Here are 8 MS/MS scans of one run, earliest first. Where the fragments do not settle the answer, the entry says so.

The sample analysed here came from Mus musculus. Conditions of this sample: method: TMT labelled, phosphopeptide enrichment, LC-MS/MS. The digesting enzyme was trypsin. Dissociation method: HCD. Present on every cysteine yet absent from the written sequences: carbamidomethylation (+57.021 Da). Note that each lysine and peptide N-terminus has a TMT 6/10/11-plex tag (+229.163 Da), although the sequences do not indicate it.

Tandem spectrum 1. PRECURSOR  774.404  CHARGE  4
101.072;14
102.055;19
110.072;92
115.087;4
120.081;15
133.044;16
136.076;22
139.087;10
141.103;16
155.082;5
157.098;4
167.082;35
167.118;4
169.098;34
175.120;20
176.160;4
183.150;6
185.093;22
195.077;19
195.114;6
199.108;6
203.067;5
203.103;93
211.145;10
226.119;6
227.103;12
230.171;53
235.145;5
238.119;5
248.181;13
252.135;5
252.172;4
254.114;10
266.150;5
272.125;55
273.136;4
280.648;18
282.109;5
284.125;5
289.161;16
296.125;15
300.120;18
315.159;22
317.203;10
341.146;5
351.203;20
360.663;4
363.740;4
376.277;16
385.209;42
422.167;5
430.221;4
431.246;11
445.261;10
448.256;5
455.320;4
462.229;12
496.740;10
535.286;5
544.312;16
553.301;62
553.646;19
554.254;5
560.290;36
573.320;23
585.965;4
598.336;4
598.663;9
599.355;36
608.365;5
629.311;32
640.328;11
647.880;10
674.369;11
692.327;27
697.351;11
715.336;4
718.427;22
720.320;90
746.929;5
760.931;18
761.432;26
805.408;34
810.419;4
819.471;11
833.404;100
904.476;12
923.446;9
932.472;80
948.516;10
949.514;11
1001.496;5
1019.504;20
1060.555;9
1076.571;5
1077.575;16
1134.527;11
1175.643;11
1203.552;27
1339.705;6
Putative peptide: SGAQTPKS[+79.9663]PPEHYVQETPLVFSR via the M+1 peak [80%]; else SGAQT[+79.9663]PKSPPEHYVQETPLVFSR via the M+1 peak [10%]
Fragment ions, taking the likeliest candidate: 101.072: immonium Q; 102.055: immonium E; 110.072: immonium H; 120.081: immonium F; 136.076: immonium Y; 175.120: y(1); 230.171: whole tag; 317.203: b(1); 351.203: y(6)-NH3^2; 445.261: b(3); 544.312: internal PLVFS; 573.320: b(4); 585.965: b(12)^3; 599.355: b(8)-H3PO4^2; 640.328: b(13)^3; 647.880: b(9)-H3PO4^2; 674.369: b(5); 718.427: y(6); 760.931: b(11)-H3PO4^2; 761.432: b(11)-H3PO4^2 isotope; 819.471: y(7); 948.516: y(8); 949.514: y(8) isotope; 1076.571: y(9); 1077.575: y(9) isotope; 1175.643: y(10)

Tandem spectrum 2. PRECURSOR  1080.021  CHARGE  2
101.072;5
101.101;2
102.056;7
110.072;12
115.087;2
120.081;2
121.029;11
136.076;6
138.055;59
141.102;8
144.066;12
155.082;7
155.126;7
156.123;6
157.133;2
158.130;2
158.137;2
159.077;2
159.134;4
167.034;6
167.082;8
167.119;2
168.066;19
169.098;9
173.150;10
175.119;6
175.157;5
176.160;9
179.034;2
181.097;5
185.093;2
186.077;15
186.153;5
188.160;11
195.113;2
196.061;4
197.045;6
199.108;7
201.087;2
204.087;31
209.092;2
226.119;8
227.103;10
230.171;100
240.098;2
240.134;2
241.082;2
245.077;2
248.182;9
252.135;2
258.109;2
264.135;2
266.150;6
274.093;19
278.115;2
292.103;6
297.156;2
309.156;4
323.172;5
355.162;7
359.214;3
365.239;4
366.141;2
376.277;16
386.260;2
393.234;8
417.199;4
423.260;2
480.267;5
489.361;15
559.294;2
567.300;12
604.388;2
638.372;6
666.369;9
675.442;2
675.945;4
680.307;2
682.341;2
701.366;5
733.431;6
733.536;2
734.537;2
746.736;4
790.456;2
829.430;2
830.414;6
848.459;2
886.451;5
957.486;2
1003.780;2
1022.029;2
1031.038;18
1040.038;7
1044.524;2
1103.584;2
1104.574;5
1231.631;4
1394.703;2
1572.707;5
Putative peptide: YSSVYGASVS[+79.9663]DEDLK via the M+1 peak [80%]; else YSSVYGAS[+79.9663]VSDEDLK via the M+1 peak [10%]
Fragment ions, taking the likeliest candidate: 102.056: immonium E; 136.076: immonium Y; 230.171: whole tag; 365.239: a(1); 376.277: y(1); 393.234: b(1); 480.267: b(2); 489.361: y(2); 567.300: b(3); 604.388: y(3); 638.372: a(4); 666.369: b(4); 733.431: y(4); 829.430: b(5); 848.459: y(5); 886.451: b(6); 957.486: b(7); 1044.524: b(8); 1103.584: y(8)-H3PO4; 1231.631: y(10)-H3PO4; 1394.703: y(11)-H3PO4

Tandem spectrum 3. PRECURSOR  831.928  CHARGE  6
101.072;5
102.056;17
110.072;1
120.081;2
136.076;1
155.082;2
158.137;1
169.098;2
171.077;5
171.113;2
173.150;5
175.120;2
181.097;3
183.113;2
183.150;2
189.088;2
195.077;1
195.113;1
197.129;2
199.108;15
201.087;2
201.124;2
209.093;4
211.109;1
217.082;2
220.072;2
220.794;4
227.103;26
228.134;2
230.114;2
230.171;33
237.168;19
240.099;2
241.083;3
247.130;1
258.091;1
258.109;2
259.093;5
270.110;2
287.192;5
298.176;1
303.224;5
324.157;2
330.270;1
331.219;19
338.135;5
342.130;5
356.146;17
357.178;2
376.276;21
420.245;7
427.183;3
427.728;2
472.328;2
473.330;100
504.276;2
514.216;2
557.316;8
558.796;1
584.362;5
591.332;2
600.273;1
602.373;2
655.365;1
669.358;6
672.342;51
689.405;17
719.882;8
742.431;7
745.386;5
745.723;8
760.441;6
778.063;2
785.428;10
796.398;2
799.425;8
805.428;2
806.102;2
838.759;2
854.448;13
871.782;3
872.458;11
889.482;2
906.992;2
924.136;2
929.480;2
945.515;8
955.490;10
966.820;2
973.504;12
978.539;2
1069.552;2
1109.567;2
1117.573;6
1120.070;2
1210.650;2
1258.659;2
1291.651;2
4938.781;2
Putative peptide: TPEDISTPPEGTKPCLQTPVTSERGS[+79.9663]PIVQEPEEASEPK via the M+1 peak [40%]; else TPEDISTPPEGTKPCLQT[+79.9663]PVTSERGSPIVQEPEEASEPK via the M+1 peak [25%]; else TPEDISTPPEGTKPCLQTPVTS[+79.9663]ERGSPIVQEPEEASEPK via the M+1 peak [10%]; else TPEDISTPPEGTKPCLQTPVT[+79.9663]SERGSPIVQEPEEASEPK via the M+1 peak [5%]
Fragment ions, taking the likeliest candidate: 101.072: immonium Q; 102.056: immonium E; 171.077: internal ST-H2O; 171.113: internal TP-CO; 181.097: internal TP-H2O; 183.113: internal IS-H2O; 189.088: internal ST; 195.113: internal PP; 197.129: internal PV; 199.108: internal TP; 201.087: internal EA; 201.124: internal IS; 209.093: internal PE-H2O; 217.082: internal SE; 227.103: internal PE; 228.134: internal VQ; 230.114: internal QT; 230.171: whole tag; 237.168: y(2)^2; 240.099: internal QE-H2O; 241.083: internal EE-H2O; 258.091: internal PC; 258.109: internal QE; 259.093: internal EE; 298.176: internal TPV; 303.224: a(1); 324.157: internal PPE; 331.219: b(1); 338.135: internal EPE-H2O; 342.130: internal PED; 356.146: internal EPE; 357.178: internal VQE; 376.276: y(1); 427.183: internal PEEA; 473.330: y(2); 514.216: internal PEEAS; 557.316: b(3); 584.362: y(3)-H2O; 602.373: y(3); 672.342: b(4); 689.405: y(4); 742.431: y(5)-H2O; 760.441: y(5); 785.428: b(5); 854.448: b(6)-H2O; 872.458: b(6); 889.482: y(6); 945.515: a(7); 955.490: b(7)-H2O; 973.504: b(7)

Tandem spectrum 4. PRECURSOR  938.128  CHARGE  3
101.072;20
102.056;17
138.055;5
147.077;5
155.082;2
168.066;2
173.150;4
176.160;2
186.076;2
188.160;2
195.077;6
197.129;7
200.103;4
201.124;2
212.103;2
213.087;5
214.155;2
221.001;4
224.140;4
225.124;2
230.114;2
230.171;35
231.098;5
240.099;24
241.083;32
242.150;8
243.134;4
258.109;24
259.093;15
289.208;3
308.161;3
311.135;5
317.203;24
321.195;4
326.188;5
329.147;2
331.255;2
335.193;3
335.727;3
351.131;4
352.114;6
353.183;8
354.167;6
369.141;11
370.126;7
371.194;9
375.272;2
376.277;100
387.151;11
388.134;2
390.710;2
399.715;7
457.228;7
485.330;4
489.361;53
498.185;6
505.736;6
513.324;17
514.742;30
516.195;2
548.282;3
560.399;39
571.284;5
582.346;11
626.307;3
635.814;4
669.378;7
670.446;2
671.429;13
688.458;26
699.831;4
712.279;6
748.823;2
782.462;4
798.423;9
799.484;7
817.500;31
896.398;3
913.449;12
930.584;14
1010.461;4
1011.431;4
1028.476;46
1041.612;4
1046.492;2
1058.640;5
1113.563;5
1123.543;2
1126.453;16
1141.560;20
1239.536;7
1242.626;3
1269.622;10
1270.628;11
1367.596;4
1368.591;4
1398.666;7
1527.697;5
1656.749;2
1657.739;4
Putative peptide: SPVS[+79.9663]SEDDLQEEEQLEQAIK [70%]; else SPVSS[+79.9663]EDDLQEEEQLEQAIK [25%]
Fragment ions, taking the likeliest candidate: 101.072: immonium Q; 102.056: immonium E; 197.129: internal PV; 200.103: internal QA; 214.155: internal LQ-CO; 225.124: internal LE-H2O; 230.114: internal QE-CO; 230.171: whole tag; 231.098: internal EE-CO; 240.099: internal QE-H2O; 241.083: internal EE-H2O; 242.150: internal LQ; 243.134: internal LE; 258.109: internal QE; 259.093: internal EE; 289.208: a(1); 311.135: internal EQA-H2O; 317.203: b(1); 329.147: internal EQA; 353.183: internal LQE-H2O; 369.141: internal QEE-H2O; 370.126: internal EEE-H2O; 371.194: internal LQE; 376.277: y(1); 387.151: internal QEE; 388.134: internal EEE; 485.330: a(3); 489.361: y(2); 513.324: b(3); 516.195: internal QEEE; 560.399: y(3); 582.346: b(4)-H3PO4; 669.378: b(5)-H3PO4; 670.446: y(4)-H2O; 671.429: y(4)-NH3; 688.458: y(4); 798.423: b(6)-H3PO4; 799.484: y(5)-H2O; 817.500: y(5); 896.398: b(6); 913.449: b(7)-H3PO4; 930.584: y(6); 1011.431: b(7); 1028.476: b(8)-H3PO4; 1041.612: y(7)-NH3; 1058.640: y(7); 1126.453: b(8); 1141.560: b(9)-H3PO4; 1239.536: b(9); 1269.622: b(10)-H3PO4; 1270.628: b(10)-H3PO4 isotope; 1367.596: b(10); 1368.591: b(10) isotope; 1398.666: b(11)-H3PO4; 1527.697: b(12)-H3PO4; 1656.749: b(13)-H3PO4

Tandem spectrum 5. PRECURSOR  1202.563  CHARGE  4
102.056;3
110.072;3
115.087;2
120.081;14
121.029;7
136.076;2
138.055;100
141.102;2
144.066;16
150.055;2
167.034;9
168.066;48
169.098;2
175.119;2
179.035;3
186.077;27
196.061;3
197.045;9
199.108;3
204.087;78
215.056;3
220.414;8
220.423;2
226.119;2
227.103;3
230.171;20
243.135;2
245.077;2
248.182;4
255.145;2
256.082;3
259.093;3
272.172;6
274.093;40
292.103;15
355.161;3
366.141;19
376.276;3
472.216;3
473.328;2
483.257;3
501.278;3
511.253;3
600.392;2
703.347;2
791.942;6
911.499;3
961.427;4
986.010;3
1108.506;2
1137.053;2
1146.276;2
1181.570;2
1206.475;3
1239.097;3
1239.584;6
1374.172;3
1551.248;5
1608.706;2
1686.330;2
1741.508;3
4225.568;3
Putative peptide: TSESS[+79.9663]EEFLEEEPEQGVIDFEDESGDKDAQPALETQPR via the M+1 peak [35%]; else TS[+79.9663]ESSEEFLEEEPEQGVIDFEDESGDKDAQPALETQPR via the M+1 peak [25%]; else TSES[+79.9663]SEEFLEEEPEQGVIDFEDESGDKDAQPALETQPR via the M+1 peak [20%]; else T[+79.9663]SESSEEFLEEEPEQGVIDFEDESGDKDAQPALETQPR via the M+1 peak [5%]
Fragment ions, taking the likeliest candidate: 102.056: immonium E; 120.081: immonium F; 175.119: y(1); 230.171: whole tag; 255.145: y(2)-NH3; 272.172: y(2); 501.278: y(4); 703.347: b(5)-H3PO4; 791.942: y(12)^2; 911.499: y(8); 961.427: b(7)-H3PO4; 986.010: y(16)^2; 1108.506: b(8)-H3PO4; 1181.570: y(19)^2; 1206.475: b(8); 1239.097: y(20)^2; 1608.706: b(12)-H3PO4

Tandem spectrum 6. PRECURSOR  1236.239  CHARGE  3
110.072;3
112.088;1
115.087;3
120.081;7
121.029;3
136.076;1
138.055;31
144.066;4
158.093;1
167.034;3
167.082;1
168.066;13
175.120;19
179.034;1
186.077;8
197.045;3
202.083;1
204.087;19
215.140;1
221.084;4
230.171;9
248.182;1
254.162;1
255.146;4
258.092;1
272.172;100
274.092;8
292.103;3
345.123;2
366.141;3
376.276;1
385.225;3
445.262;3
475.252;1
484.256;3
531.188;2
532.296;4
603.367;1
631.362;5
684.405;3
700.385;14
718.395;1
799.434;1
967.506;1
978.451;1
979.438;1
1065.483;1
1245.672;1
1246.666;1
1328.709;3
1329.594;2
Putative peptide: SQSVS[+79.9663]PTSFLTISNEGSEESPCSADDLLADPR via the M+1 peak [50%]; else SQSVSPT[+79.9663]SFLTISNEGSEESPCSADDLLADPR via the M+1 peak [20%]; else SQSVSPTS[+79.9663]FLTISNEGSEESPCSADDLLADPR via the M+1 peak [10%]
Fragment ions, taking the likeliest candidate: 112.088: immonium R-NH3; 120.081: immonium F; 158.093: y(1)-NH3; 175.120: y(1); 202.083: internal SN; 215.140: internal LT; 230.171: whole tag; 254.162: y(2)-H2O; 255.146: y(2)-NH3; 258.092: internal PC; 272.172: y(2); 345.123: internal SPC; 445.262: b(2); 531.188: internal PCSAD; 532.296: b(3); 603.367: a(4); 631.362: b(4); 684.405: y(6); 700.385: b(5)-H3PO4; 799.434: y(7); 978.451: b(7)-H2O; 979.438: b(7)-NH3; 1065.483: b(8)-H2O; 1245.672: b(10)-H3PO4; 1246.666: b(10)-H3PO4 isotope

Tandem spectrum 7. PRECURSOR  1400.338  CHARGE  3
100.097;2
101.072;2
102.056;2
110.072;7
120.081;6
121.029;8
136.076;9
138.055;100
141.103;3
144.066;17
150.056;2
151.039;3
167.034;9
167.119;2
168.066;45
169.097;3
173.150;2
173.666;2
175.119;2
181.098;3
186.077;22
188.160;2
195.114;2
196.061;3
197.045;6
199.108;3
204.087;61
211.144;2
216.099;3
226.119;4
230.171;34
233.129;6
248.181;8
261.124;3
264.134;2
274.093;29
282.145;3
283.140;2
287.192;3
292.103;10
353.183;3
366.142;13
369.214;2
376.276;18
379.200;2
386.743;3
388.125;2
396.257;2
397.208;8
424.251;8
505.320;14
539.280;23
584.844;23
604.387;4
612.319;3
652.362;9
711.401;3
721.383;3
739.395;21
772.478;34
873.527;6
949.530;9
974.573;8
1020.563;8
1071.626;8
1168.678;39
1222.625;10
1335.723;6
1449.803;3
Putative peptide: GHDLSPLASDILTNTSGS[+79.9663]M[+15.9949]DEGDDYLPPTTPAVEK via the M+1 peak [25%]; else GHDLSPLASDILTNTS[+79.9663]GSM[+15.9949]DEGDDYLPPTTPAVEK via the M+1 peak [25%]; else GHDLSPLASDILTNT[+79.9663]SGSM[+15.9949]DEGDDYLPPTTPAVEK via the M+1 peak [20%]; else GHDLSPLASDILT[+79.9663]NTSGSM[+15.9949]DEGDDYLPPTTPAVEK via the M+1 peak [20%]
Fragment ions, taking the likeliest candidate: 102.056: immonium E; 110.072: immonium H; 136.076: immonium Y; 230.171: whole tag; 287.192: b(1); 369.214: internal SPLA; 376.276: y(1); 386.743: y(5)^2; 396.257: a(2); 397.208: internal PPTT; 424.251: b(2); 505.320: y(2); 539.280: b(3); 584.844: y(9)^2; 604.387: y(3); 652.362: b(4); 711.401: a(5); 721.383: b(5)-H2O; 739.395: b(5); 772.478: y(5); 873.527: y(6); 949.530: b(7); 974.573: y(7); 1020.563: b(8); 1071.626: y(8); 1168.678: y(9); 1222.625: b(10); 1335.723: b(11)

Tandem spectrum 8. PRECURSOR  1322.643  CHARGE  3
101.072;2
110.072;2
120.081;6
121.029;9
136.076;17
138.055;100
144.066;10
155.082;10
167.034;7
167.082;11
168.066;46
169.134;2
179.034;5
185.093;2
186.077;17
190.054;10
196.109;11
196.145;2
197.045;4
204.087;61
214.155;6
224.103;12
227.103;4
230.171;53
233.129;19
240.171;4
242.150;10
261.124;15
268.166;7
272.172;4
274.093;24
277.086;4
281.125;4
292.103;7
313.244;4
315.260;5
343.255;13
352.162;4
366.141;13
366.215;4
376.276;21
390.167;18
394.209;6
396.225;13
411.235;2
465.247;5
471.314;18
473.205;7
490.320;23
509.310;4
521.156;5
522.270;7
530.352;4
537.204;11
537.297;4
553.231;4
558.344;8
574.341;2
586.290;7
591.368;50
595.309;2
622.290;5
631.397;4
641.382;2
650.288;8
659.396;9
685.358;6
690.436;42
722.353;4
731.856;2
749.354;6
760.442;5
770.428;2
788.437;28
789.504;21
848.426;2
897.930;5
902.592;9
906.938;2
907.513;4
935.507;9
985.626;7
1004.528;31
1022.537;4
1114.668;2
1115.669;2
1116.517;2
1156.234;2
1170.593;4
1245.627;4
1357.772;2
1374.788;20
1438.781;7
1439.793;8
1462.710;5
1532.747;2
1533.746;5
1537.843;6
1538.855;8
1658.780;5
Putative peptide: LQSTEFSPS[+79.9663]GSEAGS[+79.9663]PGLQIYPYEM[+15.9949]LVVTNK via the M+2 peak [35%]; else LQSTEFS[+79.9663]PSGSEAGS[+79.9663]PGLQIYPYEM[+15.9949]LVVTNK via the M+2 peak [35%]; else LQSTEFSPSGS[+79.9663]EAGS[+79.9663]PGLQIYPYEM[+15.9949]LVVTNK via the M+2 peak [15%]
Fragment ions, taking the likeliest candidate: 101.072: immonium Q; 120.081: immonium F; 136.076: immonium Y; 230.171: whole tag; 268.166: internal PGL; 315.260: a(1); 343.255: b(1); 376.276: y(1); 390.167: internal PYE; 396.225: internal PGLQ; 471.314: b(2); 490.320: y(2); 509.310: internal PGLQI; 530.352: a(3); 537.204: internal PYEM[+15.9949]; 553.231: internal YPYE; 558.344: b(3); 574.341: y(3)-NH3; 591.368: y(3); 631.397: a(4); 641.382: b(4)-H2O; 650.288: internal PYEM[+15.9949]L; 659.396: b(4); 690.436: y(4); 749.354: internal PYEM[+15.9949]LV; 760.442: a(5); 770.428: b(5)-H2O; 788.437: b(5); 789.504: y(5); 902.592: y(6); 907.513: a(6); 935.507: b(6); 985.626: y(7)-CH4SO; 1004.528: b(7)-H2O; 1022.537: b(7); 1114.668: y(8)-CH4SO; 1115.669: y(8)-CH4SO isotope; 1245.627: b(10)-H3PO4; 1374.788: y(10)-CH4SO; 1438.781: y(10); 1439.793: y(10) isotope; 1532.747: b(13)-H3PO4; 1533.746: b(13)-H3PO4 isotope; 1537.843: y(11)-CH4SO; 1538.855: y(11)-CH4SO isotope